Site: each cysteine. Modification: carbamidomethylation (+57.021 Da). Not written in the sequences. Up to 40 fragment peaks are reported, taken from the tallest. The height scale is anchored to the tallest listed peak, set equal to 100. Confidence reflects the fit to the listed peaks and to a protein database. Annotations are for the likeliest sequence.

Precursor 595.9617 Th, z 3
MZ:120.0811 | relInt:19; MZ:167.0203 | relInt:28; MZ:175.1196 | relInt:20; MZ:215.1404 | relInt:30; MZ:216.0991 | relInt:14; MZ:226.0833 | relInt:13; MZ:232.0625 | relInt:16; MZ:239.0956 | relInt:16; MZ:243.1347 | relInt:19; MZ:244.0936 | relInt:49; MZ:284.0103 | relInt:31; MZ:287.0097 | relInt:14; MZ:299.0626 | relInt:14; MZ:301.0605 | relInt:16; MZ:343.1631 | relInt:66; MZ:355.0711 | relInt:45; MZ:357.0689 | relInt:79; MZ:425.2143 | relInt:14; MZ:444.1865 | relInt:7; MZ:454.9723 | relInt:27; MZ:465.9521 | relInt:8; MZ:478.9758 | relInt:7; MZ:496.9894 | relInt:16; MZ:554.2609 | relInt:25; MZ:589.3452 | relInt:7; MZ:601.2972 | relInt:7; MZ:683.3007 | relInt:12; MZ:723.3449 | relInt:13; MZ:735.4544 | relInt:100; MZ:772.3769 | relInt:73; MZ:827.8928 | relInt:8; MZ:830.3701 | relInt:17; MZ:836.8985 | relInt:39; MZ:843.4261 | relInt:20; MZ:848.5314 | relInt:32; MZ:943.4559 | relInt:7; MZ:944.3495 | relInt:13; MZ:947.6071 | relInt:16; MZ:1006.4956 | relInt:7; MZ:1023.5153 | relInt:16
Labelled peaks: 120.0811 Imm-F; 175.1196 y1; 215.1404 a2; 243.1347 b2; 425.2143 y3; 554.2609 y4; 683.3007 y5; 772.3769 y12²⁺; 827.8928 y13-H2O²⁺; 830.3701 y6; 836.8985 y13²⁺; 843.4261 b7; 943.4559 y7
Proposed sequence: IEVSREEIFEESYR
Confidence: 0.99
Formula: C78H120N20O28; Share of listed intensity explained: 31%; Bond coverage: 8 of 13; Order not fixed by the main ion series: V3-E7, S12-Y13

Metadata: The analysed material came from Homo sapiens. Cleavage enzyme: trypsin. Ion dissociation was performed by HCD.